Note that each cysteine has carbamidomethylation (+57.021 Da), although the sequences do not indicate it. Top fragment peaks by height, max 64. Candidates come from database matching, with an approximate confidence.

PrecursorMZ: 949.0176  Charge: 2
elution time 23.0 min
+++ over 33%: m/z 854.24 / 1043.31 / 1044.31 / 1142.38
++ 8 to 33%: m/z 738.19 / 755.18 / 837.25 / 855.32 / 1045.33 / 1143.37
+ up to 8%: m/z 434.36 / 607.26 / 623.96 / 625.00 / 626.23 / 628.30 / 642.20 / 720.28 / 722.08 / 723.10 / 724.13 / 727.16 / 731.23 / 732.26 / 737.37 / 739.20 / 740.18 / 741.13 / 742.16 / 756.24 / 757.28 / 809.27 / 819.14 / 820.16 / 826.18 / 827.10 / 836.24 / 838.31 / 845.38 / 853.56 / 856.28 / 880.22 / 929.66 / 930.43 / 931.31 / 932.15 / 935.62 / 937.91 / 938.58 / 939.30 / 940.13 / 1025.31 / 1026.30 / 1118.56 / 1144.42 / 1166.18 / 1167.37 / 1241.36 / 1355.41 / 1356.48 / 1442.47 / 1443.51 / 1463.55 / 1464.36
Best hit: LIDISNVVPTNPSLEASK
Certainty: 0.99
Chemical formula: C83H141N21O29; Theoretical neutral mass: 1896.0204 Da; Mass error: +0.1 ppm; Share of listed intensity explained: 77%; Bond coverage: 7 of 17; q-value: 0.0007; Precursor neutral mass: 1896.021 Da; Order not fixed by the main ion series: L1-I4, P9-N11, P12-L14, E15-K18
Peaks accounted for:
731.23: y7
1043.31: y10 +PTN
1142.38: y11 +V
1241.36: y12 +V
1355.41: y13 +N
1442.47: y14 +S
755.18: b7
854.24: b8 +V
1463.55: b14
738.19: b7-NH3
836.24: b8-H2O
837.25: b8-NH3
732.26: y7 iso1
739.20: b7-NH3 iso1
756.24: b7 iso1
838.31: b8-NH3 iso1
855.32: b8 iso1
1044.31: y10 iso1
1143.37: y11 iso1
1356.48: y13 iso1
1443.51: y14 iso1
1464.36: b14 iso1

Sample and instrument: Proteins were cut into peptides with trypsin. Analysis was carried out on LTQ Orbitrap. The fragment scans are low resolution (about ±0.5 m/z).